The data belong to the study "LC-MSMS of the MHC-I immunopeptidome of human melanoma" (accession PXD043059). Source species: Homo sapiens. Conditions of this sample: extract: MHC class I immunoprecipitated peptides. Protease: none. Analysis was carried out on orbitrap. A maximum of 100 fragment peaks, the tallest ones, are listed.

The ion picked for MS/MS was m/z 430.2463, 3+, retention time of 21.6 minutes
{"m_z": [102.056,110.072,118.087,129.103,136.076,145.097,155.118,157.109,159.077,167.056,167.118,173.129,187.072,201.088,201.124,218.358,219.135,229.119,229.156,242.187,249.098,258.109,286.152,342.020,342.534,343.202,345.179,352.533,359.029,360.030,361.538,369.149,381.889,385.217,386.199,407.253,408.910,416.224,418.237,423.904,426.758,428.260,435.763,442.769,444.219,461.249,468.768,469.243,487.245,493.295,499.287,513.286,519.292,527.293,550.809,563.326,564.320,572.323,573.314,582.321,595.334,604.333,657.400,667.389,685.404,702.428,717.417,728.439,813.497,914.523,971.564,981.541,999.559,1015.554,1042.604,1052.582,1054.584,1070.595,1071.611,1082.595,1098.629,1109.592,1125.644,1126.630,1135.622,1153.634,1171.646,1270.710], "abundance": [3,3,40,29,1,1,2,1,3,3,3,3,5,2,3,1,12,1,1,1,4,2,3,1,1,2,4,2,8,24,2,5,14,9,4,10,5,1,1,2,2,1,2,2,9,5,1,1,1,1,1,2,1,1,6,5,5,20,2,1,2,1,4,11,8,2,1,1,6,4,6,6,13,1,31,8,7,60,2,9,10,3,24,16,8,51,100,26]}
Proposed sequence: RETGKLKGEATV
Confidence: near certain
Lower-ranked matches: none
PTMs: none; Chemical formula: C54H97N17O19; Precursor error: +1.9 ppm; Bonds covered: 9 of 11; Organism: Homo sapiens
Fragment ions:
ion	m/z
b11	1171.646
b10	1070.595
b11-H2O	1153.634
y1	118.087
a10	1042.604
b5	572.323
b9	999.559
y2	219.135
b6-H2O	667.389
b7++	407.253
b4	444.219
b6	685.404
b10-H2O	1052.582
b7	813.497
a9	971.564
b9-H2O	981.541
int(GE)	187.072
b2	286.152
imm(E)	102.056
y2-H2O	201.124
int(TG)	159.077
b6++	343.202
b8++	435.763
int(EA)	201.088
int(GEA)	258.109
b8-H2O++	426.758
y9-H2O++	442.769
y7	717.417
y10-H2O++	493.295
int(KL)	242.187
b10-NH3++	527.293
a4	416.224
y6	604.333